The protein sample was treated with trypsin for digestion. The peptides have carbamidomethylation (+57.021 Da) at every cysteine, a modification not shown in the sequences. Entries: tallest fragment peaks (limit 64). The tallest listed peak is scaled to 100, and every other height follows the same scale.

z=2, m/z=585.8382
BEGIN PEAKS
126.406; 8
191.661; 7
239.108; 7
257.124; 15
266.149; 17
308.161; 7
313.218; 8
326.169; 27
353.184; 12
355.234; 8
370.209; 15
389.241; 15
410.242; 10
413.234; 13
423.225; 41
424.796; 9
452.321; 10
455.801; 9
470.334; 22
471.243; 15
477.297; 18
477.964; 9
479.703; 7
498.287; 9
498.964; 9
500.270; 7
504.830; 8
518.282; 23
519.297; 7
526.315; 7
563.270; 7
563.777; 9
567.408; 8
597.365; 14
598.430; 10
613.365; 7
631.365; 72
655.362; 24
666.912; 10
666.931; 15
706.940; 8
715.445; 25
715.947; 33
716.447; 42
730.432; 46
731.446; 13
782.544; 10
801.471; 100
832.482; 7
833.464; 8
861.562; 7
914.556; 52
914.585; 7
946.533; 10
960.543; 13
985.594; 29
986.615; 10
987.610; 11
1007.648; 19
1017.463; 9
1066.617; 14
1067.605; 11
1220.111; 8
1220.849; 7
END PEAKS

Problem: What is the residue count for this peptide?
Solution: Length: 11 residues.

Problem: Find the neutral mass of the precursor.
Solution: 1169.662 Da, from (m/z − 1.00728) × 2.

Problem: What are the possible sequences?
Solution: NAAIAVLEELK, 0.99

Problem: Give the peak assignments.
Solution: [(801.471, "y(7)"), (631.365, "y(5)"), (914.556, "y(8)"), (730.432, "y(6)"), (985.594, "y(9)"), (518.282, "y(4)"), (257.124, "b(3)"), (370.209, "b(4)"), (471.243, "VLEE internal"), (389.241, "y(3)"), (353.184, "b(4)-17"), (355.234, "AIAV internal"), (500.270, "y(4)-18")]

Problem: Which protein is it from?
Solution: Double-stranded RNA-binding protein Staufen homolog 1 (STAU1, O95793), residues 240 to 250.